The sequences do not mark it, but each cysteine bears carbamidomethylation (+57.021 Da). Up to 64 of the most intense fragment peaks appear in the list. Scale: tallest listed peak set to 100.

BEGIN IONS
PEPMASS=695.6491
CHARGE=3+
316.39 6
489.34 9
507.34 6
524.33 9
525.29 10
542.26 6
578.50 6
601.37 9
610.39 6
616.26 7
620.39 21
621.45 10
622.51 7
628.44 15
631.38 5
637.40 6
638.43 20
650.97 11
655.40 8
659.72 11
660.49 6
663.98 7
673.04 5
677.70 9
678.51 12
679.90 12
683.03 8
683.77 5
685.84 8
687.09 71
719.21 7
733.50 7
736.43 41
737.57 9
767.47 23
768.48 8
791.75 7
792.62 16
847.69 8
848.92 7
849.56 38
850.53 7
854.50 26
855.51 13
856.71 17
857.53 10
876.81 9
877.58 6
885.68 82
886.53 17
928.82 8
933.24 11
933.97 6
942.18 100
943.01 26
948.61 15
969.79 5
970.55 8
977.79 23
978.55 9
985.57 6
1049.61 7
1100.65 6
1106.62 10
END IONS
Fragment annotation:
* 489.34 = y4
* 616.26 = b11^2
* 620.39 = y5
* 621.45 = y5+i
* 628.44 = y16^3
* 631.38 = b6
* 650.97 = b12-18^2
* 659.72 = b12^2
* 663.98 = y11^2
* 733.50 = b13^2
* 767.47 = y6
* 768.48 = y6+i
* 792.62 = y13^2
* 854.50 = y7
* 855.51 = y7+i
* 885.68 = y15^2
* 933.24 = y16-18^2
* 942.18 = y16^2
* 977.79 = y17^2
* 985.57 = y8
* 1100.65 = b10
Possible peptides:
- MALGEEKPDEMSFMDVQK (firm, 99%)
PTMs: none
Monoisotopic mass: 2083.9264 Da
Mass error: -0.5 ppm
Share of listed intensity explained: 45%
Bond coverage: 11 of 17
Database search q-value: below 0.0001
Measured neutral mass: 2083.925 Da

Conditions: Sample species: Magallana gigas. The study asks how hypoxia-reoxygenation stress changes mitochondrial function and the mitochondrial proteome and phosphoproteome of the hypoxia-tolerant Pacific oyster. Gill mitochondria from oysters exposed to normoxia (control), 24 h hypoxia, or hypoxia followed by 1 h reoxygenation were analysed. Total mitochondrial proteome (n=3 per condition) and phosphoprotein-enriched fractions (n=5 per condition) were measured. Conditions of this sample: material: gill mitochondria; extract: phosphoprotein-enriched mitochondrial proteins. enzyme=trypsin. Fragment tolerance: 0.5 m/z.